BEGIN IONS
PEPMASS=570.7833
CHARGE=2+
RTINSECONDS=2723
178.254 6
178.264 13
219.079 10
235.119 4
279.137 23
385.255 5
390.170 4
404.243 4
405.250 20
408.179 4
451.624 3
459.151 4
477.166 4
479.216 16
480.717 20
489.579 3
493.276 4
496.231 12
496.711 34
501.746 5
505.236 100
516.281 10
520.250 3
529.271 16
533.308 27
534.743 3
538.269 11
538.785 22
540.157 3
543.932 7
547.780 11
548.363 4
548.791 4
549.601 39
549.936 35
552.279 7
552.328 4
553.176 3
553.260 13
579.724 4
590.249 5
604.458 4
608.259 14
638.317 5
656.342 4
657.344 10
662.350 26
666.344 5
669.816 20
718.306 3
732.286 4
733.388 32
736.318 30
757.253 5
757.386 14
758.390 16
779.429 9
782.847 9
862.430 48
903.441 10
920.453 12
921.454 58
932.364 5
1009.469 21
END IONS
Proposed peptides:
* KYIQEAEM[+15.9949]L (99%)
Calculated monoisotopic mass: 1139.5533 Da | Intensity explained: 47% | Bonds covered: 6 of 8 | Taxon: Homo sapiens | Precursor neutral mass: 1139.552 Da
Explained peaks: 505.24 [b8²⁺], 862.43 [b7], 733.39 [b6], 736.32 [y6], 533.31 [b4], 662.35 [b5], 279.14 [y2], 538.79 [precursor-CH4SO²⁺], 1009.47 [b8], 405.25 [b3], 479.22 [y4], 608.26 [y5], 496.23 [b8-H2O²⁺], 516.28 [b4-NH3], 590.25 [y5-H2O], 408.18 [y3], 390.17 [y3-H2O], 477.17 [EAEM[+15.9949] internal], 718.31 [y6-H2O]
Probable co-eluting peptide: AM[+15.9949]YTYFQAK, 2+, precursor 569.76. Ions: 219.08 [b2], 493.28 [y4], 656.34 [y5], 757.39 [y6], 920.45 [y7]

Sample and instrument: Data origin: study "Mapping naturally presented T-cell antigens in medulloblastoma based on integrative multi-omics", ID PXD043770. Sample source (organism): Homo sapiens. Tissue lysed in CHAPS buffer; HLA-I (W6/32) and HLA-II (Tü39/L243) immunoaffinity purification, TFA elution, ultrafiltration; some ZipTip C18 desalted, others direct injection; label-free DDA on Orbitrap Fusion Lumos. The sample: material: brain tumor tissue; clinical group: medulloblastoma; extract: HLA class I immunoprecipitation (W6/32). These peptides were analyzed without prior protease digestion. Precursors were fragmented using CID; instrument: Orbitrap Fusion Lumos.